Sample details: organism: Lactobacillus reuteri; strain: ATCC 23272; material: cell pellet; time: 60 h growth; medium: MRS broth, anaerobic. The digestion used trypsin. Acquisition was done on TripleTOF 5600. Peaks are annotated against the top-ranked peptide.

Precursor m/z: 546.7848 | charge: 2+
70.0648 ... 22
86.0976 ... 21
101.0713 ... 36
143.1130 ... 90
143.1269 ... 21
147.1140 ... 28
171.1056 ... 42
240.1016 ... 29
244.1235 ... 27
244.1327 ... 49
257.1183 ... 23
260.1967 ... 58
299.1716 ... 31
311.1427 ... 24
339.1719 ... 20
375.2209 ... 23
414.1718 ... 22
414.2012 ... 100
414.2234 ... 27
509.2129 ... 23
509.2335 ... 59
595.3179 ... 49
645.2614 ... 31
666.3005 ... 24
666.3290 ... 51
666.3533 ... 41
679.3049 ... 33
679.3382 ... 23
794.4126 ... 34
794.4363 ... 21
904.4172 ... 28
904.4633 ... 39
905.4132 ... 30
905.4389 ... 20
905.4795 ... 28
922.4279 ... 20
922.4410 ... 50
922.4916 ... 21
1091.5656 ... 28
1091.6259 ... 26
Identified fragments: 147.11 is y1 | 260.20 is y2 | 375.22 is y3 | 595.32 is y5 | 666.35 is y6 | 794.41 is y7 | 922.44 is y8 | 299.17 is b3 | 904.46 is y8-H2O | 905.44 is y8-NH3 | 143.11 is a2 | 86.10 is L/I immonium | 101.07 is Q immonium | 905.48 is y8-H2O 13C
Peptide call: AVQQAGYDIK, probability 99%
Modified residues: none
Molecular formula: C48H77N13O16
Theoretical neutral mass: 1091.5611 Da
Intensity explained: 40%
Bonds covered: 7 of 9
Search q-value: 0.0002
Organism: Limosilactobacillus reuteri
Neutral mass: 1091.555 Da
Residues the ladder does not order: A1-V2, G6-Y7